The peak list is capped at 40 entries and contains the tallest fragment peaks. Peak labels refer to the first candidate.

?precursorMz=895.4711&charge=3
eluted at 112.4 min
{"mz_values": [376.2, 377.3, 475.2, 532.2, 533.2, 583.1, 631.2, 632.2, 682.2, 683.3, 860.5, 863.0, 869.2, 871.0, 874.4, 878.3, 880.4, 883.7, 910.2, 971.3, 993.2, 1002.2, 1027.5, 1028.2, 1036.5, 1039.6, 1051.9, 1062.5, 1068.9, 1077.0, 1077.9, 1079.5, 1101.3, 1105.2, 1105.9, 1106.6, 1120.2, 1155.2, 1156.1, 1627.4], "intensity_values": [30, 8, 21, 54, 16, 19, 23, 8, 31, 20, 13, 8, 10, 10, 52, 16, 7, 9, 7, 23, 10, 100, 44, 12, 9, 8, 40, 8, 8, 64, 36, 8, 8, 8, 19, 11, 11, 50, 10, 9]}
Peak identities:
y1: 376.2
y2: 475.2
y3: 532.2
y4: 631.2
y15++: 910.2
y17++: 1002.2
y18++: 1051.9
y19++: 1101.3
b6: 583.1
b7: 682.2
b18++: 878.3
b19++: 971.3
b20++: 1027.5
b21++: 1077.0
b22++: 1105.9
b23++: 1155.2
y1 isotope: 377.3
y3 isotope: 533.2
y4 isotope: 632.2
Hits:
* GDVVLVVPSDSEADQDAGWLVGVK[TMT6plex] | 0.90
Elemental formula: C116[13C]4H191N28[15N]O40
Calculated monoisotopic mass: 2683.3908 Da
Precursor mass error: +0.3 ppm
Intensity explained: 68%
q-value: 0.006
Precursor neutral mass: 2683.391 Da

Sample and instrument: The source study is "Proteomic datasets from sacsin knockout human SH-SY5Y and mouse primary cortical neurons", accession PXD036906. This one is from Mus musculus. Digestion of the proteins employed trypsin. Fragmented by CID. Low-resolution MS/MS; allow 0.5 m/z on fragment masses.